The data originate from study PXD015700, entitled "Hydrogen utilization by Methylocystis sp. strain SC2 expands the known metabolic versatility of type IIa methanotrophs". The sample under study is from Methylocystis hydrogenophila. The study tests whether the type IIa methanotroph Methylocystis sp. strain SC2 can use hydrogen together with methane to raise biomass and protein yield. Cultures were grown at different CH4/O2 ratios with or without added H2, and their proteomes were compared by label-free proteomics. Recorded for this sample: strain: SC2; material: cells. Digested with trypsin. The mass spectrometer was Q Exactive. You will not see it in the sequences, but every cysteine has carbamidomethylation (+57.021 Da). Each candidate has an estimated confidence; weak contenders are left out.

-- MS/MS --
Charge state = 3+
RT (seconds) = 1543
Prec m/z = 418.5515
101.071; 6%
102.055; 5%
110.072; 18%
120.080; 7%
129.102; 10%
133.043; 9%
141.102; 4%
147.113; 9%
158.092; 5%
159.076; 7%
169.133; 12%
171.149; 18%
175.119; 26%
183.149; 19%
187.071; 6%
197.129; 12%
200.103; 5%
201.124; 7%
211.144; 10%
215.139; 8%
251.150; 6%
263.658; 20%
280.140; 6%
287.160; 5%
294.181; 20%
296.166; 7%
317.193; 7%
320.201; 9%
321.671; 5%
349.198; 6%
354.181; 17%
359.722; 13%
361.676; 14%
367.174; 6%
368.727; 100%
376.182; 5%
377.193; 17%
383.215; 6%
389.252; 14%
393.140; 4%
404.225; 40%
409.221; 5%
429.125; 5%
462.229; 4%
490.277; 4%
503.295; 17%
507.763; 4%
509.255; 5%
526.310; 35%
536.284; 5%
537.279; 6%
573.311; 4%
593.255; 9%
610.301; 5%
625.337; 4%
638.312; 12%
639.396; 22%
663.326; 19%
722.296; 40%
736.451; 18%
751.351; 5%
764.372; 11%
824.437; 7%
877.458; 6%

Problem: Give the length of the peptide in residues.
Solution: Number of residues: 12.

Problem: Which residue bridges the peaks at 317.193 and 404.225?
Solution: The gap equals 87.032 and corresponds to serine (S), which has a residue mass of 87.032.

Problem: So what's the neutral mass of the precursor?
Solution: The m/z less the proton mass (1.00728), all multiplied by 3, is 1252.633 Da.

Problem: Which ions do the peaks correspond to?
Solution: 110.072 imm H, 133.043 imm C(cam), 141.102 a_2, 158.092 y_1-NH3, 175.119 y_1, 280.140 internal AAH, 287.160 b_6-H2O++, 296.166 b_6++, 317.193 y_3, 349.198 a_4, 367.174 b_7-H2O++, 376.182 b_7++, 377.193 b_4, 404.225 y_4, 490.277 b_5, 503.295 y_5, 507.763 y_9++, 573.311 b_6-H2O, 663.326 y_6, 751.351 b_7, 764.372 y_7, 877.458 y_8

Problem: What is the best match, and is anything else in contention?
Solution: PAAHLTCVSAAR (firm)

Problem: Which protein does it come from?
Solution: Methylenetetrahydrofolate reductase (metF, A0ABX6ELJ8, Methylocystis rosea), residues 76 to 87.

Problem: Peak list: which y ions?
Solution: y1, y3, y4, y5, y6, y7, y8 and y9.